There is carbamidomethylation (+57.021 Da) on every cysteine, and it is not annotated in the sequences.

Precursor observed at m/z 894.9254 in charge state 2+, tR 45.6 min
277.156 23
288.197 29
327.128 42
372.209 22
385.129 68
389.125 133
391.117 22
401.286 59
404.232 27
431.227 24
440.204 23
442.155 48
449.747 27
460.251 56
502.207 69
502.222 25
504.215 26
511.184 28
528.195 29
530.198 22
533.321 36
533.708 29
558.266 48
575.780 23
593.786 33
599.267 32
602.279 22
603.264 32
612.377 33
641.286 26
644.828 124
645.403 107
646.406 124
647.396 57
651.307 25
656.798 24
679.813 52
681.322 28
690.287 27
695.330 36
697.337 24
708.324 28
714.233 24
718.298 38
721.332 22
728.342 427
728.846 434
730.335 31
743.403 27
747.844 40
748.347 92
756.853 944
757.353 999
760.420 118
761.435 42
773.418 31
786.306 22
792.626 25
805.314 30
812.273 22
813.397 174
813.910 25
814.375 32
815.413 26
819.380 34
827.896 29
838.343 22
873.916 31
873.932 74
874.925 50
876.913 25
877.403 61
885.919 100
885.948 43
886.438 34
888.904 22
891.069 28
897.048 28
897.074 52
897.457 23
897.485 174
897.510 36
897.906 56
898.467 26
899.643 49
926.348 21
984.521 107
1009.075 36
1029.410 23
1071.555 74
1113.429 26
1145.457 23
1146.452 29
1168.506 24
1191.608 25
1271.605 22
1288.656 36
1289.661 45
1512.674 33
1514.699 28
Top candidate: YLGPGDDSSHDLMLLR
Match confidence: 99%
Molecular formula: C77H121N21O26S
Calculated monoisotopic mass: 1787.8512 Da
Error: -8.4 ppm
Cleavages seen: 13 of 15
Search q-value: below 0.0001
Peaks accounted for: 277.156 [b2], 288.197 [y2], 327.128 [int(GPGD)], 401.286 [y3], 431.227 [b4], 593.786 [y10 2+], 603.264 [b6], 645.403 [y5], 651.307 [y11 2+], 679.813 [y12 2+], 718.298 [b7], 728.342 [y13 2+], 728.846 [y13 2+ isotope], 743.403 [y6-NH3], 747.844 [y14-H2O 2+], 748.347 [y14-NH3 2+], 756.853 [y14 2+], 757.353 [y14 2+ isotope], 760.420 [y6], 805.314 [b8], 813.397 [y15 2+], 885.919 [prec-H2O 2+], 897.485 [y7], 984.521 [y8], 1029.410 [b10], 1071.555 [y9], 1512.674 [y14]

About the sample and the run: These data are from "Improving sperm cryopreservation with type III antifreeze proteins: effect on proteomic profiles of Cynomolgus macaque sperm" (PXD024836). Recorded for this sample: organism: Macaca fascicularis; material: sperm. Enzyme: trypsin. The instrument was timsTOF Pro.